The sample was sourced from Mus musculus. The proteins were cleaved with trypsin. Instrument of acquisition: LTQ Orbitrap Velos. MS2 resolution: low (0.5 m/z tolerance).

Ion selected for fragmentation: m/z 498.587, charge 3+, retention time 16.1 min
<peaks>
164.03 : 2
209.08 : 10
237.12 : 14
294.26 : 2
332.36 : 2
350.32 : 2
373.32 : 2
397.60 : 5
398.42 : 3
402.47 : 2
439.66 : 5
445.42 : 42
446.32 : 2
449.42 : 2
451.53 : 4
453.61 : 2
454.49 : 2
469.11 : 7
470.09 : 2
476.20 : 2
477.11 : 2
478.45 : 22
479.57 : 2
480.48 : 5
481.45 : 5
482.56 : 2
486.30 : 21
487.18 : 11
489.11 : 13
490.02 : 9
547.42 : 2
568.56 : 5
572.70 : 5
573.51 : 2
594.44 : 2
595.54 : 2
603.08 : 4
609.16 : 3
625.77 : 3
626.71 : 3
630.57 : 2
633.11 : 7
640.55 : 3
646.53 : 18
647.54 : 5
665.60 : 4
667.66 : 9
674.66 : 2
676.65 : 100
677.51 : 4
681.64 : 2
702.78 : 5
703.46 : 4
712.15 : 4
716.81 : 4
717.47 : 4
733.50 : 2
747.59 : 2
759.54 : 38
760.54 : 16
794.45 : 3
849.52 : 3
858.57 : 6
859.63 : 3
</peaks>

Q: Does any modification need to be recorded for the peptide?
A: Yes, report carbamidomethylation on C7 and carbamidomethylation on C9.

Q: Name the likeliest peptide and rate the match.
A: AASEKSC[+57.0215]NC[+57.0215]LLLK (prob. 0.99)

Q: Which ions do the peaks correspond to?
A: y11-H2O+++ at 445.42; y4 at 486.30; y9++ at 568.56; y5 at 646.53; y5 13C at 647.54; y11-H2O++ or y11-NH3++ at 667.66; y11++ at 676.65

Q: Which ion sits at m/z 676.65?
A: For m/z 676.65, the assignment is y11++: the last 11 residues (SEKSCNCLLLK), charge 2+.